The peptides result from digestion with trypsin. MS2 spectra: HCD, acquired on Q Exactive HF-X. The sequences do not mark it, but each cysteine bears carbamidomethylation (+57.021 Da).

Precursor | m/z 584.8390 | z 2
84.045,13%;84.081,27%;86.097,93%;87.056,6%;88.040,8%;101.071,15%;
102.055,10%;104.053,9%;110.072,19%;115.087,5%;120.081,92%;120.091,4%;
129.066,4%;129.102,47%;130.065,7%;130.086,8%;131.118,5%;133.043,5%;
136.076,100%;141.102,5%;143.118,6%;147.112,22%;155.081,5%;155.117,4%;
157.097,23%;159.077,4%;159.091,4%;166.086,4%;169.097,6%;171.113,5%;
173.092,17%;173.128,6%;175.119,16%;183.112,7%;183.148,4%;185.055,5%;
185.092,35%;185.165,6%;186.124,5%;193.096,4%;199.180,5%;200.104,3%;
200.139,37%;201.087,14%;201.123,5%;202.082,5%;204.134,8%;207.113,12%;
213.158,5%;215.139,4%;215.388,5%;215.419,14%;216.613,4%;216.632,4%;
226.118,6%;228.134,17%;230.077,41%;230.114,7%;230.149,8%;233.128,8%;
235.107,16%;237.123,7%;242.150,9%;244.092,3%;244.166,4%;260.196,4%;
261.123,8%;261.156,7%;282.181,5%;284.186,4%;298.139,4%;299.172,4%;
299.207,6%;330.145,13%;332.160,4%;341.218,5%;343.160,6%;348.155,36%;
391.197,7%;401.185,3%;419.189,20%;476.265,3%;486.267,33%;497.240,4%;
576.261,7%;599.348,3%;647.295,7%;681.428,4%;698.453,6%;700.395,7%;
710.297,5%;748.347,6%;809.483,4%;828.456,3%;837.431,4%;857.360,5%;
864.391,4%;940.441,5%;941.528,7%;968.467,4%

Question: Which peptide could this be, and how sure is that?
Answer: NILQTIPQNK
ID confidence: secure, 99%

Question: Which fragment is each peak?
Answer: 84.045 is immonium Q-NH3, 84.081 is immonium K-NH3, 86.097 is immonium L/I, 87.056 is a1, 101.071 is immonium Q, 129.102 is y1-H2O, 130.086 is y1-NH3, 147.112 is y1, 200.139 is a2, 228.134 is b2, 261.156 is y2, 341.218 is b3, 486.267 is y4, 599.348 is y5, 700.395 is y6, 828.456 is y7